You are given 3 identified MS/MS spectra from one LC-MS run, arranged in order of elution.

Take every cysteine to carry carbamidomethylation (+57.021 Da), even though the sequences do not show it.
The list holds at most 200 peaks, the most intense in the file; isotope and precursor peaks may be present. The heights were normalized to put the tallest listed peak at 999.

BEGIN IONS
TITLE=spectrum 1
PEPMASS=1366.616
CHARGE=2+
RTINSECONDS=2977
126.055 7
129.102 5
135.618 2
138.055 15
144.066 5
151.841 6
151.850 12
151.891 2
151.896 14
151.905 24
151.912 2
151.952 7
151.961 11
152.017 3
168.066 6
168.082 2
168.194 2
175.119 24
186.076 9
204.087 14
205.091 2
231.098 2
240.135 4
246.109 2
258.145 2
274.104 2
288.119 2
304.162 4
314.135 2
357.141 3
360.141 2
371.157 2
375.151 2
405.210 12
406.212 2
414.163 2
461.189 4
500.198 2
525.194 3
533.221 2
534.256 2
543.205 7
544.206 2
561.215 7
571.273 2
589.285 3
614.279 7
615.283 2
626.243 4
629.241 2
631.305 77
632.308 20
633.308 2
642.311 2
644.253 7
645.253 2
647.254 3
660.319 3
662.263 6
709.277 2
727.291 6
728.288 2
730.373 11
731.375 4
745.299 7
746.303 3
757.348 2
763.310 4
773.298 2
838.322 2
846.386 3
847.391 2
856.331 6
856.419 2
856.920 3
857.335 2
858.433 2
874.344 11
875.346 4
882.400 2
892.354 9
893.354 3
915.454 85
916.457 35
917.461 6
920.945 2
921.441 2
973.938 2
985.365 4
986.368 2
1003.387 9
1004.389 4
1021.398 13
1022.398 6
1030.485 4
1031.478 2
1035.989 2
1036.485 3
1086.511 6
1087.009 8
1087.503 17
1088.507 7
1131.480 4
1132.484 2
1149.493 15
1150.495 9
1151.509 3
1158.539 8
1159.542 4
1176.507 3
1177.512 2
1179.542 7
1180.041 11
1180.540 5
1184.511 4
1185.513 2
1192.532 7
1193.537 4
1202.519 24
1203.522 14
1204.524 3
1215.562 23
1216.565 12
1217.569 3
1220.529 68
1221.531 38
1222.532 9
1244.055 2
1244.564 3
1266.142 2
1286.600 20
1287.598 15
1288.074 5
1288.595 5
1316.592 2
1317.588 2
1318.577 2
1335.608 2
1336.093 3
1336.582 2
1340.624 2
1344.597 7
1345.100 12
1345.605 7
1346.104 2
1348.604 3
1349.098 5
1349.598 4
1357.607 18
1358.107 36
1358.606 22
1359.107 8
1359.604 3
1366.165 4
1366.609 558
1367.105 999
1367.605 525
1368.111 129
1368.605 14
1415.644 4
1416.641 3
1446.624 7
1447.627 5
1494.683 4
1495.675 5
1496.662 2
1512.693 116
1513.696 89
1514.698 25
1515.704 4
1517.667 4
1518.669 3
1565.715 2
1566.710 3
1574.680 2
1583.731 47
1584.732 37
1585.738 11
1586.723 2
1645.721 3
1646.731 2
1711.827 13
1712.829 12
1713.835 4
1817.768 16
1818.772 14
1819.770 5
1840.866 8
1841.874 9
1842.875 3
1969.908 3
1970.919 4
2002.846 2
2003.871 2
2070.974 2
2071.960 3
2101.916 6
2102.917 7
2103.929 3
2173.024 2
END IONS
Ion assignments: 175.119 -> y1, 231.098 -> internal ET, 240.135 -> internal EK-18, 246.109 -> b3, 258.145 -> internal EK, 274.104 -> internal GSE, 288.119 -> internal GET, 304.162 -> y2, 357.141 -> b4-18, 360.141 -> internal TEE, 375.151 -> b4, 405.210 -> y3, 406.212 -> y3 13C, 414.163 -> b5-18, 461.189 -> internal ETTE, 533.221 -> a6, 534.256 -> y4, 543.205 -> b6-18, 544.206 -> b6-18 13C, 561.215 -> b6, 614.279 -> y5-17, 615.283 -> y5-17 13C, 631.305 -> y5, 632.308 -> y5 13C, 633.308 -> y5 13C2, 644.253 -> b7-18, 645.253 -> b7-18 13C, 662.263 -> b7, 730.373 -> y6, 731.375 -> y6 13C, 745.299 -> b8-18, 746.303 -> b8-18 13C, 763.310 -> b8, 856.419 -> y17^2, 856.920 -> y17^2 13C, 858.433 -> y7, 874.344 -> b9-18, 875.346 -> b9-18 13C, 892.354 -> b9, 893.354 -> b9 13C, 915.454 -> y8, 916.457 -> y8 13C, 917.461 -> y8 13C2, 920.945 -> y18^2, 921.441 -> y18^2 13C, 1003.387 -> b10-18, 1004.389 -> b10-18 13C, 1021.398 -> b10, 1022.398 -> b10 13C, 1030.485 -> y9, 1035.989 -> y20^2, 1036.485 -> y20^2 13C, 1086.511 -> y21^2, 1087.009 -> y21^2 13C, 1087.503 -> y10, 1088.507 -> y10 13C, 1131.480 -> b11-18, 1132.484 -> b11-18 13C, 1149.493 -> b11, 1150.495 -> b11 13C, 1158.539 -> y11, 1159.542 -> y11 13C, 1179.542 -> y23^2, 1180.041 -> y23^2 13C, 1180.540 -> y23^2 13C2, 1192.532 -> a12, 1193.537 -> a12 13C, 1202.519 -> b12-18, 1203.522 -> b12-18 13C, 1204.524 -> b12-18 13C2, 1215.562 -> y12, 1216.565 -> y12 13C, 1217.569 -> y12 13C2, 1220.529 -> b12, 1221.531 -> b12 13C, 1222.532 -> b12 13C2, 1244.055 -> y24^2, 1244.564 -> y24^2 13C, 1286.600 -> y13, 1287.598 -> y13 13C, 1288.595 -> y13 13C2, 1317.588 -> b13, 1357.607 -> parent-18^2, 1358.107 -> parent-17^2, 1358.606 -> parent-17^2 13C, 1359.107 -> parent-17^2 13C2, 1359.604 -> parent-17^2 13C3, 1366.609 -> parent^2, 1367.105 -> parent^2 13C, 1367.605 -> parent^2 13C2, 1368.111 -> parent^2 13C3, 1415.644 -> y14, 1416.641 -> y14 13C, 1446.624 -> b14, 1447.627 -> b14 13C, 1494.683 -> y15-18, 1495.675 -> y15-17, 1512.693 -> y15, 1513.696 -> y15 13C, 1514.698 -> y15 13C2, 1515.704 -> y15 13C3, 1517.667 -> b15, 1518.669 -> b15 13C, 1565.715 -> y16-18, 1566.710 -> y16-17, 1574.680 -> b16, 1583.731 -> y16, 1584.732 -> y16 13C, 1585.738 -> y16 13C2, 1645.721 -> b17, 1646.731 -> b17 13C, 1711.827 -> y17, 1712.829 -> y17 13C, 1713.835 -> y17 13C2, 1817.768 -> b19, 1818.772 -> b19 13C, 1819.770 -> b19 13C2, 1840.866 -> y18, 1841.874 -> y18 13C, 1842.875 -> y18 13C2, 1969.908 -> y19, 1970.919 -> y19 13C, 2002.846 -> b21, 2070.974 -> y20, 2071.960 -> y20 13C, 2101.916 -> b22, 2102.917 -> b22 13C, 2103.929 -> b22 13C2
Plausible peptides: {"TGSEGETTEEKAPEAGAGDGQVPETER": "99%"}

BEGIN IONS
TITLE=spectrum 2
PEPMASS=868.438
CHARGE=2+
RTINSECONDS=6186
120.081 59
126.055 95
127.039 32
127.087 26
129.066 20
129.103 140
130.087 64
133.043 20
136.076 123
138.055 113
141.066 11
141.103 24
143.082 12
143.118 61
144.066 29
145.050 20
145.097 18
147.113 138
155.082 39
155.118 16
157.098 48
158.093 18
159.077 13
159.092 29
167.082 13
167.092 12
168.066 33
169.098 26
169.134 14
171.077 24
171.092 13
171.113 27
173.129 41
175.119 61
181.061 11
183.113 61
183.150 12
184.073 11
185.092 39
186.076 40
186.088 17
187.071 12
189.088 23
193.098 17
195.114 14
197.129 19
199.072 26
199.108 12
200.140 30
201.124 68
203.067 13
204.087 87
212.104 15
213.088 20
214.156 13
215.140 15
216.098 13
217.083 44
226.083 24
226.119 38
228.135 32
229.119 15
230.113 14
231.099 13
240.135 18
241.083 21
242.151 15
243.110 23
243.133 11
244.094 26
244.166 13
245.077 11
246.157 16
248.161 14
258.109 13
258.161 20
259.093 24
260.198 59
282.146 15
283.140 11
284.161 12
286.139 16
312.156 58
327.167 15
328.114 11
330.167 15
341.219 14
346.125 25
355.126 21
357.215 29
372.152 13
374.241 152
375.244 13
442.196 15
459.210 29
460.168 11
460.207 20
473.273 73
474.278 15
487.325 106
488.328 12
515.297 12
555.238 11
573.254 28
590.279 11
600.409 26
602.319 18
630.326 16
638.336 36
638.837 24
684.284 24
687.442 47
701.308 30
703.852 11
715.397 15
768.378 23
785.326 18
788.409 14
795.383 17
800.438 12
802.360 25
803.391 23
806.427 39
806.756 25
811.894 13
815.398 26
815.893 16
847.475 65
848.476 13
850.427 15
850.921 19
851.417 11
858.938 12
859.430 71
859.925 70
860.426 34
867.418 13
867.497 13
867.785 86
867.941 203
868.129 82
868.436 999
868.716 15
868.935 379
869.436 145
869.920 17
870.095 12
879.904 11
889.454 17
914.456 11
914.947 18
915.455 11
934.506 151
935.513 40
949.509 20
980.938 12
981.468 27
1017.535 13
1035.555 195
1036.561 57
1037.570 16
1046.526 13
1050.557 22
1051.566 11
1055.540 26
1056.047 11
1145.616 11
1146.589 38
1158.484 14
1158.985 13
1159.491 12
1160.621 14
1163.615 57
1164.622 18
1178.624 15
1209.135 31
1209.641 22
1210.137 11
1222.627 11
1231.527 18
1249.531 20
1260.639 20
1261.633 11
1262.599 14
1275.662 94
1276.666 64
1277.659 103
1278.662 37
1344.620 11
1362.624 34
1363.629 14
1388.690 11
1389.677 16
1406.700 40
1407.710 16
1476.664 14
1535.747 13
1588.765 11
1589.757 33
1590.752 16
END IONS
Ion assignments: 129.103 -> y1-18, 130.087 -> y1-17, 133.043 -> imm C(cam), 147.113 -> y1, 171.077 -> internal TS-18, 173.129 -> a2, 183.113 -> b2-18, 189.088 -> internal TS, 199.072 -> internal SE-18, 200.140 -> internal IN-28, 201.124 -> b2, 212.104 -> internal QT-18, 216.098 -> internal EN-28, 217.083 -> internal SE, 226.083 -> internal EN-18, 228.135 -> internal IN, 230.113 -> internal QT, 231.099 -> internal EE-28, 241.083 -> internal EE-18, 243.110 -> internal NQ, 244.094 -> internal EN, 259.093 -> internal EE, 260.198 -> y2, 312.156 -> b3-18, 328.114 -> internal SEE-18, 330.167 -> b3, 341.219 -> internal IIN, 346.125 -> internal SEE, 357.215 -> y3-17, 372.152 -> internal ENQ, 374.241 -> y3, 375.244 -> y3 13C, 459.210 -> b4, 460.168 -> internal SEEN, 487.325 -> y4, 488.328 -> y4 13C, 555.238 -> b5-18, 573.254 -> b5, 600.409 -> y5, 630.326 -> y11-18^2, 684.284 -> b6-17, 687.442 -> y6, 701.308 -> b6, 703.852 -> y12^2, 768.378 -> y13^2, 785.326 -> b7-17, 802.360 -> b7, 811.894 -> y14^2, 847.475 -> y7, 848.476 -> y7 13C, 859.430 -> parent-18^2, 859.925 -> parent-18^2 13C, 860.426 -> parent-18^2 13C2, 868.436 -> parent^2, 868.935 -> parent^2 13C, 869.436 -> parent^2 13C2, 934.506 -> y8, 935.513 -> y8 13C, 1017.535 -> y9-18, 1035.555 -> y9, 1036.561 -> y9 13C, 1037.570 -> y9 13C2, 1146.589 -> y10-17, 1163.615 -> y10, 1164.622 -> y10 13C, 1231.527 -> b11-18, 1249.531 -> b11, 1260.639 -> y11-17, 1261.633 -> y11-17 13C, 1277.659 -> y11, 1278.662 -> y11 13C, 1344.620 -> b12-18, 1362.624 -> b12, 1363.629 -> b12 13C, 1388.690 -> y12-18, 1389.677 -> y12-17, 1406.700 -> y12, 1407.710 -> y12 13C, 1476.664 -> b13, 1535.747 -> y13, 1589.757 -> b14, 1590.752 -> b14 13C
Plausible peptides: {"LSEENQTSCSIINIK": "99%"}

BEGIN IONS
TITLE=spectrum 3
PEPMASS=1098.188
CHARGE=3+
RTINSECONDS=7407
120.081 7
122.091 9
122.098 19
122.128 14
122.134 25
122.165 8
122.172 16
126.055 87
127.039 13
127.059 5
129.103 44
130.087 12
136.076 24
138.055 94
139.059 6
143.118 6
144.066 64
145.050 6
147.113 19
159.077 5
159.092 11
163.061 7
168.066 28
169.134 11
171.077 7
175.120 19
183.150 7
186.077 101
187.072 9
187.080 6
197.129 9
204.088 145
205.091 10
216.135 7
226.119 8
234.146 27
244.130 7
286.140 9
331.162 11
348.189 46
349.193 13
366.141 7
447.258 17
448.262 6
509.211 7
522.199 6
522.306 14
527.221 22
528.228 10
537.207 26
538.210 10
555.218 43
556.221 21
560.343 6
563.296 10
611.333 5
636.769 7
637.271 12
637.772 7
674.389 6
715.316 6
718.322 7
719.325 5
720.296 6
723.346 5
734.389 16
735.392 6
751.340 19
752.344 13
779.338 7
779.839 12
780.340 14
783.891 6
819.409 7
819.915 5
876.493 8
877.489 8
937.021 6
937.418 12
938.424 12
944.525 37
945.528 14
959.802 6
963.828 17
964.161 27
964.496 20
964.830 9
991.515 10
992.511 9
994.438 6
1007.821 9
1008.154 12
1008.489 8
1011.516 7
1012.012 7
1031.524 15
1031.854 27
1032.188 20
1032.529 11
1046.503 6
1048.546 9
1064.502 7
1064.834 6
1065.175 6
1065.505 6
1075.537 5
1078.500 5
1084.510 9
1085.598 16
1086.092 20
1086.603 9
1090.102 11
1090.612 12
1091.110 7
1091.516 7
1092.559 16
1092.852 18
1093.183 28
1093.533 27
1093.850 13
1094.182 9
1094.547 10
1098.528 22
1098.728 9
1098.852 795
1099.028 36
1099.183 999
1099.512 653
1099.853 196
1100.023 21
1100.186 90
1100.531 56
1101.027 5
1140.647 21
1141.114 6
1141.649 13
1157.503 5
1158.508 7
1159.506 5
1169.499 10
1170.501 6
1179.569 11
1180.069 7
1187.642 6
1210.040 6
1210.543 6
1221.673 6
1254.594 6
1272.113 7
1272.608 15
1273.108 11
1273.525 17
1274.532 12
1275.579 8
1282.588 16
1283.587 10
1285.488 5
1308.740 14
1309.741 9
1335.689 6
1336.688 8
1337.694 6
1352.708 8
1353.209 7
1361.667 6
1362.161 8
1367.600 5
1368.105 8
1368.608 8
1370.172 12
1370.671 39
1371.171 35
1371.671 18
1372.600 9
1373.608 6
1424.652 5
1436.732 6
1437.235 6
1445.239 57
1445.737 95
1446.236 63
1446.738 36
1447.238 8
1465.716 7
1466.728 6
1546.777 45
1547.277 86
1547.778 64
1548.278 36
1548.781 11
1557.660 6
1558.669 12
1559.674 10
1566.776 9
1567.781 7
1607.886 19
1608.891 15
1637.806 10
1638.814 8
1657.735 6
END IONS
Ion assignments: 129.103 -> y1-18, 130.087 -> y1-17, 136.076 -> imm Y, 147.113 -> y1, 159.077 -> b2, 159.092 -> imm W, 216.135 -> y2-18, 234.146 -> y2, 331.162 -> y3-17, 348.189 -> y3, 349.193 -> y3 13C, 447.258 -> y4, 448.262 -> y4 13C, 527.221 -> a6, 528.228 -> a6 13C, 537.207 -> b6-18, 538.210 -> b6-18 13C, 555.218 -> b6, 556.221 -> b6 13C, 560.343 -> y5, 636.769 -> b12^2, 674.389 -> y6, 723.346 -> a8, 751.340 -> b8, 752.344 -> b8 13C, 779.338 -> b15^2, 779.839 -> b15^2 13C, 780.340 -> b15^2 13C2, 937.418 -> b9, 938.424 -> b9 13C, 991.515 -> y9, 992.511 -> y9 13C, 994.438 -> b10, 1064.502 -> y30^3, 1064.834 -> y30^3 13C, 1065.175 -> y30^3 13C2, 1065.505 -> y30^3 13C3, 1075.537 -> y10-17, 1092.559 -> y10, 1157.503 -> b11, 1158.508 -> b11 13C, 1159.506 -> b11 13C2, 1335.689 -> y12, 1336.688 -> y12 13C, 1337.694 -> y12 13C2, 1557.660 -> b15
Plausible peptides: {"TGDGSHPVWGYDVGEVATEDKTDTTNLVNSK": "90%"}

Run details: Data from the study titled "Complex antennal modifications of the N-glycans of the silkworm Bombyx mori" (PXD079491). Organism of origin: Bombyx mori. Digestion of the proteins employed trypsin. The measurements used Q Exactive HF as the mass spectrometer and HCD for fragmentation.